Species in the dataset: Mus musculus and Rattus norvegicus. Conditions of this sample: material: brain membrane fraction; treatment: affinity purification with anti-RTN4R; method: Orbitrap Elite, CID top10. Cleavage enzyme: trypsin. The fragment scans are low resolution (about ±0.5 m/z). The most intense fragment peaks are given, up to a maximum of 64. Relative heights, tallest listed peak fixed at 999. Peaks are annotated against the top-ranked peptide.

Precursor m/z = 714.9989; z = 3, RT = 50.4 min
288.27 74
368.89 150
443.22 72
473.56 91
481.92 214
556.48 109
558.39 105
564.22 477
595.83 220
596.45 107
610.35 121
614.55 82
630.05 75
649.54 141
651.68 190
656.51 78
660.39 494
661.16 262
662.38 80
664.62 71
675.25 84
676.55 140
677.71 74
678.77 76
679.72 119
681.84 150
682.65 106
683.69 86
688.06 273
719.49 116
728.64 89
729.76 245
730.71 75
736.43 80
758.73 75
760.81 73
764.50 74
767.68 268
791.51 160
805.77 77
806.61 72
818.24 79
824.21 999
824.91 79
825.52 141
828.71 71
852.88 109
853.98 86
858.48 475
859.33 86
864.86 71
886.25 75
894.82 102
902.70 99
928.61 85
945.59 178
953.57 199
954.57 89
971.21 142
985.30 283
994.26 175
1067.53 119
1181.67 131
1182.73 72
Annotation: 736.43 = y5 | 368.89 = y5(2+) | 481.92 = y7(2+) +PE | 595.83 = y9(2+) +NN | 660.39 = y10(2+) +E | 767.68 = y12(2+) +VD | 564.22 = y13(3+) +R | 610.35 = b4 | 824.21 = b6 +VD | 953.57 = b7 +E | 1067.53 = b8 +N | 1181.67 = b9 +N | 985.30 = b15(2+) | 443.22 = y3-17 | 556.48 = y4-17 | 719.49 = y5-17 | 945.59 = y7-17 | 954.57 = b7 M+1 | 1182.73 = b9 M+1
Proposed peptide: [+27.9949]-YFDRVDENNPEYLRER
Certainty: 0.75